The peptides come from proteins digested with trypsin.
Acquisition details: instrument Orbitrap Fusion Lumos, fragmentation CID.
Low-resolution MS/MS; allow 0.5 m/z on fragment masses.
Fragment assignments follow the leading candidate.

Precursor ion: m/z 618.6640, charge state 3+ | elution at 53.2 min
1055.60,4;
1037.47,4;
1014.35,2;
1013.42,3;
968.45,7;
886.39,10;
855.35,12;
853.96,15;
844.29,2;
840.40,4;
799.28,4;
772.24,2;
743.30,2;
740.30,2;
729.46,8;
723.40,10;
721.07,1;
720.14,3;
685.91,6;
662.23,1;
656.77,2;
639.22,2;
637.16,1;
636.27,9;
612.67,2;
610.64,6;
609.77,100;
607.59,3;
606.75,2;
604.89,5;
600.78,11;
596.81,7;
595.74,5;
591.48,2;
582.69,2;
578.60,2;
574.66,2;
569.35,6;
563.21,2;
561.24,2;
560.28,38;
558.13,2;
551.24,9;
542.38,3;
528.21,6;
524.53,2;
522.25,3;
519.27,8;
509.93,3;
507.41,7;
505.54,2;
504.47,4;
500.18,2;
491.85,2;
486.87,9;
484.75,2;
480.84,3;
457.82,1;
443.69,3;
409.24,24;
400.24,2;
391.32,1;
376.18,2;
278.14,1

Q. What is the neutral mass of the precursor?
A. From (m/z − 1.00728) × 3 we get 1852.970 Da.

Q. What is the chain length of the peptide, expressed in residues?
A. Residue count: 13.

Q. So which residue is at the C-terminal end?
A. Arginine [R].

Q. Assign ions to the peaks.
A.
y3	409.24
y4	522.25
y5	636.27
y6	799.28
y6^2	400.24
y7	886.39
y7^2	443.69
y8^2	500.18
b3	639.22
b5	855.35
b6	968.45
b6^2	484.75
b7	1055.60
b7^2	528.21
b8^2	609.77
b10^2	723.40
b12^2	840.40
b7-18	1037.47
b7-18^2	519.27
b8-18^2	600.78
y5 isotope	637.16

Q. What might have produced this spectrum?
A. (+229.16)-YVFTDISYNIPHR (0.99)